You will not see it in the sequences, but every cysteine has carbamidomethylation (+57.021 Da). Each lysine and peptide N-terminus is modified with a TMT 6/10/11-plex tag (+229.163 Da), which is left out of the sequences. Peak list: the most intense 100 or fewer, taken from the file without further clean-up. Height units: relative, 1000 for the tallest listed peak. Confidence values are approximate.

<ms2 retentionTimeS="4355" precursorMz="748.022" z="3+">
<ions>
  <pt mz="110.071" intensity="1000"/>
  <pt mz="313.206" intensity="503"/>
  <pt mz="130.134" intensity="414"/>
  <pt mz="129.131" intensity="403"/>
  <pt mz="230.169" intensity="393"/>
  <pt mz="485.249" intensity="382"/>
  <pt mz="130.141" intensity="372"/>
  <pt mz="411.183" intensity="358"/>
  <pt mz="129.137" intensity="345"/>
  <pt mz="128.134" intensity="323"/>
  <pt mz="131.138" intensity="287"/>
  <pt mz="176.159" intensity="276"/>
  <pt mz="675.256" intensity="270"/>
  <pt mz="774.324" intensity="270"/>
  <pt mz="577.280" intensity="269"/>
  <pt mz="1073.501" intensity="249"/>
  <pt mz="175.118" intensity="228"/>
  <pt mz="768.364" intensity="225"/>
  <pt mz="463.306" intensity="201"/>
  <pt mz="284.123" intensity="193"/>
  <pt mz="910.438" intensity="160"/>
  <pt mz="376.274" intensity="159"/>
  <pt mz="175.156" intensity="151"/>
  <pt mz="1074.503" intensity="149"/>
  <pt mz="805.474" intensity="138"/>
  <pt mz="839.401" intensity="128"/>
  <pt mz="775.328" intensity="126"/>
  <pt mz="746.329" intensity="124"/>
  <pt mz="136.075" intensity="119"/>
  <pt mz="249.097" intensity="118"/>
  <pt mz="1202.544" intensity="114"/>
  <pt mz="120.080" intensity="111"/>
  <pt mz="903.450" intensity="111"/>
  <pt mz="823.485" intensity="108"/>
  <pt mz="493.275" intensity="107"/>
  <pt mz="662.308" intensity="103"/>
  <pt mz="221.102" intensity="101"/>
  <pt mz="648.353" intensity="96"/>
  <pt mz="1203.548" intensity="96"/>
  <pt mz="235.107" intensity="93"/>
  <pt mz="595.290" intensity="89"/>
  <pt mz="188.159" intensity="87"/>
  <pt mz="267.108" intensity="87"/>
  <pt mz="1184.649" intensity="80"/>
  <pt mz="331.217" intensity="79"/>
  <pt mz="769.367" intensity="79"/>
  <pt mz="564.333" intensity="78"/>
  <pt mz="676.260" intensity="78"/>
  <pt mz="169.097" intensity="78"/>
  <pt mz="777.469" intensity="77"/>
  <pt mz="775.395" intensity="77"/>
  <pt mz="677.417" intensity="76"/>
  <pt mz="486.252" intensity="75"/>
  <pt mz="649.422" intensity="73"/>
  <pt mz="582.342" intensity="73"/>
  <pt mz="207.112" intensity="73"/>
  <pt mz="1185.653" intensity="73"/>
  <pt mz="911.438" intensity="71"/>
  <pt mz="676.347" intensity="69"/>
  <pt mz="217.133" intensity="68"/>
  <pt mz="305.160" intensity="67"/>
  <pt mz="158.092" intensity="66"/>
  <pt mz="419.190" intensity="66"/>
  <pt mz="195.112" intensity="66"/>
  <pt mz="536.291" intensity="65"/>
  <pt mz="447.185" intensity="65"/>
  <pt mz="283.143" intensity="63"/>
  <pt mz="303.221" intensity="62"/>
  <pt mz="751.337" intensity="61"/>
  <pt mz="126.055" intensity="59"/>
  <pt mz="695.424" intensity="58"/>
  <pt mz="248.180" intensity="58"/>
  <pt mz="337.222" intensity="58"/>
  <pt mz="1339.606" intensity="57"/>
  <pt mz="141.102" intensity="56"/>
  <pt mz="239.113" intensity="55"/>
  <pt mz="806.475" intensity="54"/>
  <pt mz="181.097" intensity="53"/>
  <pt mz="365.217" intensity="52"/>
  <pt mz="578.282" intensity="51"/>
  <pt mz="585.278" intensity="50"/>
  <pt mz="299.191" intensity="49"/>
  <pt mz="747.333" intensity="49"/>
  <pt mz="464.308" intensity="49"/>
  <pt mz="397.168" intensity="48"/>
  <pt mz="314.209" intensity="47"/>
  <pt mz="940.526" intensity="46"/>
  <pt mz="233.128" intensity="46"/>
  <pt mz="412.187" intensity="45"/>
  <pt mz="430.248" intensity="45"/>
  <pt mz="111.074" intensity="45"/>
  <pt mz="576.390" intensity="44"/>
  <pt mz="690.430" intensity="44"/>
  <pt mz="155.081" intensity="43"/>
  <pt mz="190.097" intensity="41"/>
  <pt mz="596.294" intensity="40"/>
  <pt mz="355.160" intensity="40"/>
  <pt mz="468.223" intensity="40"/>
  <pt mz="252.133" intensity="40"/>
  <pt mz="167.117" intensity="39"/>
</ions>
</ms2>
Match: T[Phospho]PPGLQHEYAAPADYFR
Assignment confidence: confident, 99%
Also possible: none
Modified residues: phosphorylation on T1; Monoisotopic mass: 2241.0459 Da; Bond coverage: 11 of 16; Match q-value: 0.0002; Precursor neutral mass: 2241.044 Da; Residues whose order the peaks leave open: P2-G4, P12-D14, Y15-F16
Fragment ions: immonium H 110.071; reporter ion 130.134; reporter ion 129.131; intact tag 230.169; y3+ 485.249; reporter ion 130.141; b1+ 411.183; reporter ion 129.137; reporter ion 128.134; reporter ion 131.138; y9+ 1073.501; y1+ 175.118; y6+ 768.364; internal PAD 284.123; y8+ 910.438; y9+ M+1 1074.503; b6-H3PO4+ 805.474; y7+ 839.401; immonium Y 136.075; y10+ 1202.544; immonium F 120.080; b6+ 903.450; internal PPGLQ 493.275; b4+ 662.308; y10+ M+1 1203.548; y6+ M+1 769.367; b4-H3PO4+ 564.333; b5+ 775.395; b5-H3PO4+ 677.417; y3+ M+1 486.252; y8+ M+1 911.438; y2-NH3+ 305.160; y1-NH3+ 158.092; b8-H3PO4++ 536.291; internal PADY 447.185; y6-NH3+ 751.337; y11+ 1339.606; b6-H3PO4+ M+1 806.475; internal PPGL 365.217; b8++ 585.278; b1+ M+1 412.187; immonium H M+1 111.074; internal APAD 355.160; y3-NH3+ 468.223; internal PPG 252.133

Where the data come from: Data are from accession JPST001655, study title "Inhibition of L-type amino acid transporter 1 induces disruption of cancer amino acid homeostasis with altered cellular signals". Taxonomy: Homo sapiens. The sample: material: biliary tract cancer cells; strain: KKU-213; time: 30 min; extract: Fe(III)-IMAC phosphopeptide enrichment. Proteolytic enzyme: trypsin. Acquisition instrument: Q Exactive.